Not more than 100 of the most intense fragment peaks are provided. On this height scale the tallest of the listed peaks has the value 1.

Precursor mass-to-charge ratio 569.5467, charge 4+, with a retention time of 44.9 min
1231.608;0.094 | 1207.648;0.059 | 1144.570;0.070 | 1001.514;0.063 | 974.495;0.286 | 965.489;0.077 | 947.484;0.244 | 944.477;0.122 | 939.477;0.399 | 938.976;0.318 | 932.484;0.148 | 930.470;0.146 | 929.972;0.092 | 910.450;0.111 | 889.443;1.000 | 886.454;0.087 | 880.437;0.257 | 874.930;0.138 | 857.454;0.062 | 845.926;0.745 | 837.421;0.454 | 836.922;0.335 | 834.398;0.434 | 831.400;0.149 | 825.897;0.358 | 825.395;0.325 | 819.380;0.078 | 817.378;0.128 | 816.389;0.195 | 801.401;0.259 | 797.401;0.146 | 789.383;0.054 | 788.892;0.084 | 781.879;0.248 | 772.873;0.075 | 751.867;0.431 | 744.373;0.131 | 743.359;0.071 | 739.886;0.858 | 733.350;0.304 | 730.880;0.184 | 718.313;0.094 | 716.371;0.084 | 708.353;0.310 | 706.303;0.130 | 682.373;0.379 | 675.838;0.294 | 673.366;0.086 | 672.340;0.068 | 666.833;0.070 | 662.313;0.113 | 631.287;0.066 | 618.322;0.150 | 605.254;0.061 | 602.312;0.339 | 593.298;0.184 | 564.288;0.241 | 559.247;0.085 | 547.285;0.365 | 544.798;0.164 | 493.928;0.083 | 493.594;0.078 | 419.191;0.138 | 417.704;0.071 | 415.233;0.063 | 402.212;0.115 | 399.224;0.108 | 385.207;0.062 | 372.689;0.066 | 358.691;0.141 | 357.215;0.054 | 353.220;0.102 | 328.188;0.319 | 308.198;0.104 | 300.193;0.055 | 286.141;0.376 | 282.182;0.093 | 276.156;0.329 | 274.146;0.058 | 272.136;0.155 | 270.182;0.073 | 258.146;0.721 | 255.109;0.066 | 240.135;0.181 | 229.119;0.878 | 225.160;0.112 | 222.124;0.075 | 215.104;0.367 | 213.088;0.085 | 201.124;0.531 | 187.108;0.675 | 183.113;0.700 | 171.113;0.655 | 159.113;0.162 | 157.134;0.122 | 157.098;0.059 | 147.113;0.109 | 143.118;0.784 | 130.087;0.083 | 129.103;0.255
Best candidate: LDVAVSPDDRFILTADRDEK (prob. 0.99)
Modifications: none
Precursor mass error: +3.7 ppm
Source protein: tRNA (guanine-N(7)-)-methyltransferase non-catalytic subunit WDR4 (WDR4, P57081)
Residues: 149-168
Taxon: Homo sapiens
Stretches of unproven order: L1-D2, D9-I12, R17-D18
Interpreted peaks: 889.443 y(15)(2+) | 229.119 b(2) | 739.886 y(12)(2+) | 143.118 int. VA-CO | 845.926 y(14)(2+) | 258.146 y(2)-H2O | 187.108 int. VS | 171.113 int. VA | 201.124 a(2) | 837.421 y(14)-NH3(2+) | 834.398 y(7) | 939.477 y(16)(2+)+i | 682.373 b(7) | 286.141 int. DVA | 215.104 int. DV | 547.285 y(4) | 836.922 y(14)-H2O(2+) | 276.156 y(2) | 328.188 b(3) | 938.976 y(16)(2+) | 733.350 y(6) | 974.495 y(17)(2+) | 880.437 y(15)-H2O(2+) | 129.103 y(1)-H2O | 947.484 y(8) | 564.288 y(14)(3+) | 816.389 y(7)-H2O | 593.298 y(15)(3+) | 730.880 y(12)-H2O(2+) | 159.113 int. VS-CO | 272.136 int. DR | 797.401 b(8) | 930.470 y(16)-H2O(2+)+i | 744.373 int. PDDRFI | 817.378 y(7)-NH3 | 662.313 y(5) | 147.113 y(1) | 399.224 b(4) | 929.972 y(16)-H2O(2+) | 673.366 y(11)-H2O(2+) | 213.088 int. PD | 788.892 y(13)-NH3(2+) | 130.087 y(1)-NH3 | 493.928 y(12)(3+)+i | 493.594 y(12)(3+) | 965.489 y(17)-H2O(2+) | 270.182 int. VAV | 417.704 y(7)(2+) | 631.287 int. PDDRF | 385.207 int. DVAV | 274.146 y(4)(2+) | 300.193 a(3) | 357.215 int. VAVS

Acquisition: Species sampled: Homo sapiens. For these spectra the fragmentation method was HCD.